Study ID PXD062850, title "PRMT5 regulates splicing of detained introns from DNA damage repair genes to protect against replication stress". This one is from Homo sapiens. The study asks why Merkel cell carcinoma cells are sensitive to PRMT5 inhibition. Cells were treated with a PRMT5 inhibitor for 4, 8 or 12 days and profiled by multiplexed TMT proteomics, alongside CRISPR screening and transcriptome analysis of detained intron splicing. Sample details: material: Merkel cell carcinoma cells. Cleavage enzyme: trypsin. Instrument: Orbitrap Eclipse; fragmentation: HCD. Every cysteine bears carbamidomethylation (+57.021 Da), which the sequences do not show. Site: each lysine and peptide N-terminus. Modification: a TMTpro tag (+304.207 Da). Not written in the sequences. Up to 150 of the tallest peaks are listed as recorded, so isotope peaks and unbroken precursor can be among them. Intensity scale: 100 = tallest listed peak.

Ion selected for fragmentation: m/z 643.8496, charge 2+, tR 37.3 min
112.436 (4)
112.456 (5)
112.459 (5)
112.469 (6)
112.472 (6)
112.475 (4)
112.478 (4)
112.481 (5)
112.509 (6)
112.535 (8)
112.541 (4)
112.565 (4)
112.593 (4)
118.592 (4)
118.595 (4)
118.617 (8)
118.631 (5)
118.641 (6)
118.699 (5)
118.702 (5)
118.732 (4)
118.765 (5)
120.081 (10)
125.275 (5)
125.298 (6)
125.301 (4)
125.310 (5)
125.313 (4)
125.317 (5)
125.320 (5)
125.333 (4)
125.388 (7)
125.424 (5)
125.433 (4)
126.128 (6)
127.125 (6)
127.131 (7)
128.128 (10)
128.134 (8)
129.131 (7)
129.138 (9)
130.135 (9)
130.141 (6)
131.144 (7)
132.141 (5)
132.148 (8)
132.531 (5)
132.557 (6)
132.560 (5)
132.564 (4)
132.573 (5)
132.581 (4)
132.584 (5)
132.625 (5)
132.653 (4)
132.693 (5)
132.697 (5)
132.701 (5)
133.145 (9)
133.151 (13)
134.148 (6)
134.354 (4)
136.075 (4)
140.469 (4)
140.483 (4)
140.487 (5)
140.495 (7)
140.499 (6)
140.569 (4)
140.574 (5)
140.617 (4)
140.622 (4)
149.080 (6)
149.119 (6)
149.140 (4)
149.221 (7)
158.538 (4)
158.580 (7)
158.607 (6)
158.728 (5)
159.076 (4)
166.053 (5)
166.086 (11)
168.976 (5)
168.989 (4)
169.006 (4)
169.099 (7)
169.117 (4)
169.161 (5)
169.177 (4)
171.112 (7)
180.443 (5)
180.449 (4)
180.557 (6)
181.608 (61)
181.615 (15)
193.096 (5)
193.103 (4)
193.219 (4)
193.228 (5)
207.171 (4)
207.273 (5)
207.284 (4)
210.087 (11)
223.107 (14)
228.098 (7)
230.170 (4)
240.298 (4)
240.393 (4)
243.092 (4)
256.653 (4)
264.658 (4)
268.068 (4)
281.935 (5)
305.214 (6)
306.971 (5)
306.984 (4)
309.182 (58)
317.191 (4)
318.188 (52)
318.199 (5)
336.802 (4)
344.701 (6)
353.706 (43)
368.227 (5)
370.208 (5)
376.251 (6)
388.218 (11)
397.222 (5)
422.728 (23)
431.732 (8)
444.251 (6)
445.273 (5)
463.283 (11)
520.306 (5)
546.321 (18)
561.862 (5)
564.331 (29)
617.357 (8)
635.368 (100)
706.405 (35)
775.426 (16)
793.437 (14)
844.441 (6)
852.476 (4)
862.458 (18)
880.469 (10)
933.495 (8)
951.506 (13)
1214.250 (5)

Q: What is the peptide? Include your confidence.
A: ASTAASSALGF (confidence 99%)

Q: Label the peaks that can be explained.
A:
  635.37 b4+
  706.41 b5+
  564.33 b3+
  862.46 b7-H2O+
  546.32 b3-H2O+
  775.43 b6-H2O+
  223.11 y2+
  793.44 b6+
  133.15 reporter ion
  951.51 b8+
  463.28 b2+
  166.09 y1+
  880.47 b7+
  128.13 reporter ion
  120.08 imm(F)
  130.14 reporter ion
  133.15 reporter ion
  129.14 reporter ion
  617.36 b4-H2O+
  933.50 b8-H2O+
  128.13 reporter ion
  132.15 reporter ion
  131.14 reporter ion
  127.13 reporter ion
  129.13 reporter ion
  376.25 b1+
  126.13 reporter ion
  130.14 reporter ion
  305.21 whole tag
  134.15 reporter ion
  127.13 reporter ion
  132.14 reporter ion
  445.27 b2-H2O+
  852.48 a7+

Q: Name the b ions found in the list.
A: b1, b2, b3, b4, b5, b6, b7 and b8.

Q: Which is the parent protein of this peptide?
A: Histone-lysine N-methyltransferase NSD2 (NSD2, O96028), residues 603 to 613.